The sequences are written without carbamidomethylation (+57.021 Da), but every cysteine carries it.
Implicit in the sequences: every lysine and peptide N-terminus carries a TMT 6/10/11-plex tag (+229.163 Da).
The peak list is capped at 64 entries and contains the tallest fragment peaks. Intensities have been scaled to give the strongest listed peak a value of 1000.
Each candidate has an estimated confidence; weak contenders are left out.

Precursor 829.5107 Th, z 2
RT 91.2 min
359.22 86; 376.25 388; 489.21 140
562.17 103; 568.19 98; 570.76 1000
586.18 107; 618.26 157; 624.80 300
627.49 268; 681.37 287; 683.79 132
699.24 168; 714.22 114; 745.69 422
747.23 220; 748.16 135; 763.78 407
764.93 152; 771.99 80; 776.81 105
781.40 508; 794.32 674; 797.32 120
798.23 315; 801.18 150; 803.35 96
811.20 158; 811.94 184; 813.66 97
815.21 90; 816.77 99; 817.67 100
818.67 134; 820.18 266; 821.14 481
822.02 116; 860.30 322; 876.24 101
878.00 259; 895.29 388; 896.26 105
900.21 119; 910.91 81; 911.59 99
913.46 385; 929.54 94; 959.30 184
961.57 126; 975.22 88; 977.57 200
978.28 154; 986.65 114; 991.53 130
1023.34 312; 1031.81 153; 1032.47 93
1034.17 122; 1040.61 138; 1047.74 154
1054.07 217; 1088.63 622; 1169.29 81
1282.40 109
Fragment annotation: 376.25 y1, 489.21 y2, 618.26 y3, 747.23 y4, 860.30 y5, 959.30 y6, 359.22 b1, 586.18 b3, 699.24 b4, 798.23 b5, 1040.61 b7, 568.19 b3-H2O, 681.37 b4-H2O, 820.18 parent-H2O++, 821.14 parent-NH3++, 748.16 y4 isotope
Peptide call: ELNLVLEEIK [very high]
Modifications: only the fixed ones
Chemical formula: C70[13C]8H134N14[15N]2O22
Explained intensity: 26%
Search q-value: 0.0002
Source protein: Alpha-1,3-mannosyl-glycoprotein 4-beta-N-acetylglucosaminyltransferase B (Mgat4b, Q812F8)
Location: 63-72
Organism: Mus musculus
Measured neutral mass: 1657.007 Da

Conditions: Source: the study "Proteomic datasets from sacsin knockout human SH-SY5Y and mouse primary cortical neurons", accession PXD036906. Sample organism: Mus musculus. Peptides were produced with trypsin as the protease. The peptide ions were fragmented by CID. Expect fragment mass errors of up to 0.5 m/z.